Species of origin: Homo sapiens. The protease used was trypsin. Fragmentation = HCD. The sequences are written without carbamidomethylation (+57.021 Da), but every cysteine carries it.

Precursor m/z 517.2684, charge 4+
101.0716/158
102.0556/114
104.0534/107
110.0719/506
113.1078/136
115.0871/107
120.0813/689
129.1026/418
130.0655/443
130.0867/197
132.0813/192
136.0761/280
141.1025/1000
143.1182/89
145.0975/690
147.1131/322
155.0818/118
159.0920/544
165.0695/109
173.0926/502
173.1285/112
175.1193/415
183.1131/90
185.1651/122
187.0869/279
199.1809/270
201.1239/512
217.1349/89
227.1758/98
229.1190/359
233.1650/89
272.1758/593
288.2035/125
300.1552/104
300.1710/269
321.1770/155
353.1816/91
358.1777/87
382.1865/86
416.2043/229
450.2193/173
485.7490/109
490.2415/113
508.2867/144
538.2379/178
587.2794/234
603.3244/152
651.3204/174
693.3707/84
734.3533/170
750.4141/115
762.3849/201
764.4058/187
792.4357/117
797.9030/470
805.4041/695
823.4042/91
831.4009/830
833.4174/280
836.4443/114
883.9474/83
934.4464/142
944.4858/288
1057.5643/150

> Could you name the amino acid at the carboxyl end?
Residue: lysine (K).

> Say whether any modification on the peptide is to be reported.
Nope.

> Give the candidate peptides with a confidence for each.
LWTAAGSGHQILPFHESSK, probability 99%

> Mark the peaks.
{"147.1131": "y1 +K", "321.1770": "y3 +SS", "450.2193": "y4 +E", "587.2794": "y5 +H", "734.3533": "y6 +F", "831.4009": "y7 +P", "416.2043": "y7 2+", "944.4858": "y8 +L", "1057.5643": "y9 +I", "762.3849": "y14 2+", "797.9030": "y15 2+ +A", "833.4174": "y16 2+ +A", "883.9474": "y17 2+ +T", "300.1710": "b2 +LW", "129.1026": "y1-H2O", "130.0867": "y1-NH3", "272.1758": "a2", "382.1865": "internal-PFH", "101.0716": "immonium Q", "102.0556": "immonium E", "110.0719": "immonium H", "120.0813": "immonium F", "159.0920": "immonium W"}